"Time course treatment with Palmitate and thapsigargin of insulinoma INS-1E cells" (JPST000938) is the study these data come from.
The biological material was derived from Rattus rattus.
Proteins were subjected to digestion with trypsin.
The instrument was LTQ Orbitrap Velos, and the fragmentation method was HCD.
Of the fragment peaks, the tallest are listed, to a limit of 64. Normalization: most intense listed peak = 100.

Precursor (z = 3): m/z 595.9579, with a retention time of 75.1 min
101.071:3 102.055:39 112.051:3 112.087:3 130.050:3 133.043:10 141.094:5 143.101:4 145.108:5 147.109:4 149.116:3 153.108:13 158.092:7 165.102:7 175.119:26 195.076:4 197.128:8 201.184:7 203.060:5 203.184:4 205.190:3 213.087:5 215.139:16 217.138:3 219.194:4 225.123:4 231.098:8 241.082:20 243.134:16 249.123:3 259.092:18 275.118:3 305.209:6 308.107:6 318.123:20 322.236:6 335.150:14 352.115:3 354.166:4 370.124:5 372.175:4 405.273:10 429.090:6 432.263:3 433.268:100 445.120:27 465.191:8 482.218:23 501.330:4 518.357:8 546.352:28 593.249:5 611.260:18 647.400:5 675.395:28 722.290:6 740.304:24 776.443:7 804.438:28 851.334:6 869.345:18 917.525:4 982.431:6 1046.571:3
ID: (itraq8)-QLEELEEEFC(cam)R [very strong]
Modified residues: an iTRAQ 8-plex tag on the N-terminus and carbamidomethylation on C10 | Elemental formula: C69[13C]7H120N19[15N]O27S | Theoretical neutral mass: 1784.8558 Da | Mass error: -2.2 ppm | Backbone bonds with an ion: 10 of 10 | Source protein: Rho guanine nucleotide exchange factor 1 (Arhgef1, Q9Z1I6) | Position in protein: 881-891 | Observed mass: 1784.852 Da | Stretches of unproven order: none
Assignments:
175.119: y1+ +R
335.150: y2+ +C(cam)
482.218: y3+ +F
611.260: y4+ +E
740.304: y5+ +E
869.345: y6+ +E
982.431: y7+ +L
433.268: b1+ +(itraq8)-Q
546.352: b2+ +L
675.395: b3+ +E
804.438: b4+ +E
917.525: b5+ +L
1046.571: b6+ +E
158.092: y1-NH3+
318.123: y2-NH3+
465.191: y3-NH3+
593.249: y4-H2O+
722.290: y5-H2O+
851.334: y6-H2O+
405.273: a1+
518.357: a2+
647.400: a3+
776.443: a4+
215.139: int(LE-CO)
225.123: int(LE-H2O)
231.098: int(EE-CO)
241.082: int(EE-H2O)
243.134: int(LE)
259.092: int(EE)
308.107: int(FC(cam))
354.166: int(LEE-H2O)
372.175: int(LEE)
101.071: Q immonium
102.055: E immonium
112.087: R-NH3 immonium
133.043: C(cam) immonium
305.209: cleaved tag